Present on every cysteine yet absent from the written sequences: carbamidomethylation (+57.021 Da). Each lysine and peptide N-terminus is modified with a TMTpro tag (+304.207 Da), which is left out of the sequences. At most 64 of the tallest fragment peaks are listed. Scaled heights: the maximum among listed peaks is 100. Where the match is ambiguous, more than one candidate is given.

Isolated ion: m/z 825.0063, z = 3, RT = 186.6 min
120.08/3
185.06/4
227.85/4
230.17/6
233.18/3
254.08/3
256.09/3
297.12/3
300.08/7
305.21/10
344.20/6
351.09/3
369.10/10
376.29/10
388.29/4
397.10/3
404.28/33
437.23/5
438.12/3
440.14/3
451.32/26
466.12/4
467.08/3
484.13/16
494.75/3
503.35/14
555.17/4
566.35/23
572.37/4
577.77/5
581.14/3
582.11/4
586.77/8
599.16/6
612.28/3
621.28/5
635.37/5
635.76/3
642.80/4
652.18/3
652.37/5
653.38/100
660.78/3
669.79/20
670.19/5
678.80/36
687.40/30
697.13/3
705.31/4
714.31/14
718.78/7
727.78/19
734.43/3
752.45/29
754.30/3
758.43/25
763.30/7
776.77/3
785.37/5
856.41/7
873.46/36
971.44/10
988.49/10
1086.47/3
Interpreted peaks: {"305.21": "intact tag", "376.29": "a1", "404.28": "b1", "451.32": "y1", "503.35": "b2", "566.35": "y2", "572.37": "b3-H3PO4", "635.37": "y3-H2O", "653.38": "y3", "687.40": "b4-H3PO4", "734.43": "y4-H2O", "752.45": "y4", "758.43": "b5-H3PO4", "785.37": "b4", "856.41": "b5", "873.46": "b6-H3PO4", "971.44": "b6", "988.49": "b7-H3PO4", "1086.47": "b7"}
Potential peptides:
- VVS[Phospho]DADDS[Phospho]DS[Phospho]DAVSDK (confidence 0.99)
Modified residues: phosphorylation on S3, phosphorylation on S8 and phosphorylation on S10
Mass error: +3.6 ppm
Matched intensity: 58%
Bonds covered: 10 of 15
Neutral mass: 2471.997 Da

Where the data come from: Derived from Homo sapiens. Sample conditions: method: TMTpro 18-plex, Orbitrap HCD MS2. Cleavage enzyme: trypsin. The fragmentation method was HCD.